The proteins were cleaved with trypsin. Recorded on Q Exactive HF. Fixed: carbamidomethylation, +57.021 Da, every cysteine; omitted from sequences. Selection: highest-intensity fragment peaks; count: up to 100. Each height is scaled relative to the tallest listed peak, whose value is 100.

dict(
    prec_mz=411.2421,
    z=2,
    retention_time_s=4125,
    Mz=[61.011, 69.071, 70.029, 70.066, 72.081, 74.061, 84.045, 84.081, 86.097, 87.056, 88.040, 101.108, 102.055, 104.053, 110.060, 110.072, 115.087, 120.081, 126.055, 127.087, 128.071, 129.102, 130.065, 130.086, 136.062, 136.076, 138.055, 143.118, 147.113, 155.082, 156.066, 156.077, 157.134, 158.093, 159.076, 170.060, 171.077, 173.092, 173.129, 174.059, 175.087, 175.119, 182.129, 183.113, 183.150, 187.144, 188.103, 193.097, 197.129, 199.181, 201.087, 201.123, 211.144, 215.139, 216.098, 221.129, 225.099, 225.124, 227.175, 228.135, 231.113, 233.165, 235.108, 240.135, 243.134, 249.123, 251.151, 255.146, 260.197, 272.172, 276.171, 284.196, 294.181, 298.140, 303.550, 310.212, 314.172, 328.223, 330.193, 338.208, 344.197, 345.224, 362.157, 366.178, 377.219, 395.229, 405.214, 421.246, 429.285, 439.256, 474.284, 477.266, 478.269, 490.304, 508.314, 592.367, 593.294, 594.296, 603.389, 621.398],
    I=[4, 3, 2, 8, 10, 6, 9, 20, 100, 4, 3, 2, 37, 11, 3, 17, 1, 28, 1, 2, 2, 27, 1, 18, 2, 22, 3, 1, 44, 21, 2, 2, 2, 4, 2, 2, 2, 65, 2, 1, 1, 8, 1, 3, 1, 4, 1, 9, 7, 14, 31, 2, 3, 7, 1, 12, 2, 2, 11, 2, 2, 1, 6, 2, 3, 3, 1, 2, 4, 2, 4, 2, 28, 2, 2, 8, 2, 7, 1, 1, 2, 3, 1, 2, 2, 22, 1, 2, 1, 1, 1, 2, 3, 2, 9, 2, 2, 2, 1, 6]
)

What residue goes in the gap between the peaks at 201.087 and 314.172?
A difference of 113.085 is observed; it matches leucine or isoleucine (L/I), residue mass 113.084.

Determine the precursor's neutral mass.
Computed: 820.470 Da. Method: (m/z − 1.00728) × 2.

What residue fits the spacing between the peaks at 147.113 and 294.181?
Difference 147.068, in line with phenylalanine (F) (residue mass 147.068).

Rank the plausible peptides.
{"AELLTFK": 0.95}

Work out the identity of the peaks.
74.061 imm. T, 84.045 imm. E-H2O, 84.081 imm. K-NH3, 86.097 imm. L/I, 101.108 imm. K, 102.055 imm. E, 120.081 imm. F, 129.102 y1-H2O, 130.086 y1-NH3, 147.113 y1, 173.092 a2, 187.144 int LT-CO, 197.129 int LT-H2O, 199.181 int LL-CO, 201.087 b2, 215.139 int LT, 221.129 int TF-CO, 225.124 int EL-H2O, 227.175 int LL, 231.113 int TF-H2O, 243.134 int EL, 249.123 int TF, 276.171 y2-H2O, 294.181 y2, 310.212 int LLT-H2O, 314.172 b3, 328.223 int LLT, 377.219 y3-H2O, 395.229 y3, 490.304 y4-H2O, 508.314 y4, 603.389 y5-H2O, 621.398 y5

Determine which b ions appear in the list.
b2 and b3.

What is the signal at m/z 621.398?
The annotation at m/z 621.398 is y5, which stands for the last 5 residues (LLTFK), charge 1+.

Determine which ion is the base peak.
mz=86.097; ion=imm. L/I; description=the immonium ion of leucine or isoleucine

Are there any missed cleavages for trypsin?
No missed cleavages.